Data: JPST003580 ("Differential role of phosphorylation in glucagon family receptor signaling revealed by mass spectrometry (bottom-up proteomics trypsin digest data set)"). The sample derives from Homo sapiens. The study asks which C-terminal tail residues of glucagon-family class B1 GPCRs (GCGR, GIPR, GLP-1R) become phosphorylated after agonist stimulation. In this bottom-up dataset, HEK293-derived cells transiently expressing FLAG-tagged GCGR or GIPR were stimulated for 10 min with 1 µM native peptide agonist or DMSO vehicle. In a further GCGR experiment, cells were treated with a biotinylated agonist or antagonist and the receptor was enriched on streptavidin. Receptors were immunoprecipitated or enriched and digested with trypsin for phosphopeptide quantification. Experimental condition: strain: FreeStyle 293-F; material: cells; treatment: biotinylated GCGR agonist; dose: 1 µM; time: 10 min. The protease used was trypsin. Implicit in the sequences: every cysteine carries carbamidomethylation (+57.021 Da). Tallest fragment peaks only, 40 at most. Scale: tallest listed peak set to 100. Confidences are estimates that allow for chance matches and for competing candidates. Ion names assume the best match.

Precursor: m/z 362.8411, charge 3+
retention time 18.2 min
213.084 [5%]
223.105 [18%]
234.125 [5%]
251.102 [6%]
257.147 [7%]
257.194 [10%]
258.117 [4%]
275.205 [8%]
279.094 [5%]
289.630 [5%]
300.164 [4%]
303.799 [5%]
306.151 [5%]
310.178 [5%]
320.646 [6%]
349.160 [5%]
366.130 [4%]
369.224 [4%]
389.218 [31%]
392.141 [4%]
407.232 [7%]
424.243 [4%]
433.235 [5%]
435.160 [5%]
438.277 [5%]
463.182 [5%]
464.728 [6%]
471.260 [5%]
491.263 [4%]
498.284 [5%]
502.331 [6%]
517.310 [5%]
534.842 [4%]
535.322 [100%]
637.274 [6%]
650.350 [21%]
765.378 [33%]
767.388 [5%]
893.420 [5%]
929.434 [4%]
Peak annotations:
ion	m/z
y4	535.322
y6	765.378
int PYK	389.218
y5	650.350
y2	275.205
int SY	251.102
y7 2+	464.728
y4-H2O	517.310
y3	438.277
int SYD	366.130
Matches:
1. ASYDDPYKK: 0.99
Modifications: none; Theoretical neutral mass: 1085.5029 Da; Intensity explained: 57%; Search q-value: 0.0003; Neutral mass: 1085.501 Da; Residues whose order the peaks leave open: A1-S2